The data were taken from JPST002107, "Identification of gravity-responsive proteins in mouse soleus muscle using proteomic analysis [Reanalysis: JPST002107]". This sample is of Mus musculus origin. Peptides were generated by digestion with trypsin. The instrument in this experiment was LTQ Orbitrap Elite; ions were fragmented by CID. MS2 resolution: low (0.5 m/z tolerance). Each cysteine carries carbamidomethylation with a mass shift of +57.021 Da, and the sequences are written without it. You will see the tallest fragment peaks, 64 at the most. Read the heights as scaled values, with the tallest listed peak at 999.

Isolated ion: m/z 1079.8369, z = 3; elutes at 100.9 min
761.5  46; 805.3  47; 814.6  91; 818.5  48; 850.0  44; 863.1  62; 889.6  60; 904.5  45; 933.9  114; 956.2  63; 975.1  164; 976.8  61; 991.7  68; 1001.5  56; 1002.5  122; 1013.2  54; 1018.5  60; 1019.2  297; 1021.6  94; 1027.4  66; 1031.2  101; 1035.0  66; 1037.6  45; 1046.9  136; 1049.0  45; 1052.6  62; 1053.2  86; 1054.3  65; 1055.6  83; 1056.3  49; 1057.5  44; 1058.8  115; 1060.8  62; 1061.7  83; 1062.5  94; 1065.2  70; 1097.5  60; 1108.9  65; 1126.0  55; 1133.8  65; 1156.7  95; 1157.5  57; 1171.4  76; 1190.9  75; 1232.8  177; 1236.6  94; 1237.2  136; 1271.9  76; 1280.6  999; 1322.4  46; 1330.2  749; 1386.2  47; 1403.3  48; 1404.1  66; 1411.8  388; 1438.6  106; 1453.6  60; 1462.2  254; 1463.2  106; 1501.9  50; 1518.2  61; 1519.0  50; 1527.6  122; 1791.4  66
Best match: unidentified
Measured neutral mass: 3236.489 Da